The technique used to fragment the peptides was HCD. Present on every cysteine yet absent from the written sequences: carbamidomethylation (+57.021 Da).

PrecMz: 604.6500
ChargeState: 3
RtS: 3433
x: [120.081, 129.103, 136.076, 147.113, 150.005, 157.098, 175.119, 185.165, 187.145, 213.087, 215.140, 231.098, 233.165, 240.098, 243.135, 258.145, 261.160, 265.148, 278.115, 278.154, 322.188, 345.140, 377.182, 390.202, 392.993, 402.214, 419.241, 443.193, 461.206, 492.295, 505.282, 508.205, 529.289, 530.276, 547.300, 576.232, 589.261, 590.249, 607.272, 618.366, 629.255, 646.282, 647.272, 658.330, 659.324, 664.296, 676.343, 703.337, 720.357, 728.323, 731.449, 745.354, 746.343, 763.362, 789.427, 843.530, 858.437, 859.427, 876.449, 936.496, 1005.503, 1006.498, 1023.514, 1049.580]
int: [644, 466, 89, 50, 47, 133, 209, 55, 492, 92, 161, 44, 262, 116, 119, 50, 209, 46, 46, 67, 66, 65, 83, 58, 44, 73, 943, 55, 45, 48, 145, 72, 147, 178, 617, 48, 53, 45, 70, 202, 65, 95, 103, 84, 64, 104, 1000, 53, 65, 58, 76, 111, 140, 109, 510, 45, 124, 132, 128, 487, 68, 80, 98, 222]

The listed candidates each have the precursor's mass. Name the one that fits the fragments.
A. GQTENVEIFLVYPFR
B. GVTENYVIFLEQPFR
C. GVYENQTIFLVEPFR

B = GVTENYVIFLEQPFR. Matching the b and y ions to the spectrum gives 3 for A, 14 for B and 4 for C.

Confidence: 99%
Assigned peaks: 120.081 immonium F; 129.103 a2; 136.076 immonium Y; 157.098 b2; 175.119 y1; 213.087 int(TE-H2O); 215.140 int(LE-CO); 231.098 int(TE); 233.165 int(IF-CO); 243.135 int(LE); 258.145 b3; 261.160 int(IF); 278.115 int(NY); 322.188 y2; 345.140 int(TEN); 377.182 int(NYV); 390.202 int(FLE); 402.214 y3-NH3; 419.241 y3; 508.205 int(TENY); 529.289 y4-H2O; 530.276 y4-NH3; 547.300 y4; 646.282 b6-H2O; 647.272 b6-NH3; 658.330 y5-H2O; 664.296 b6; 676.343 y5; 745.354 b7-H2O; 746.343 b7-NH3; 763.362 b7; 789.427 y6; 858.437 b8-H2O; 859.427 b8-NH3; 876.449 b8; 936.496 y7; 1005.503 b9-H2O; 1006.498 b9-NH3; 1023.514 b9; 1049.580 y8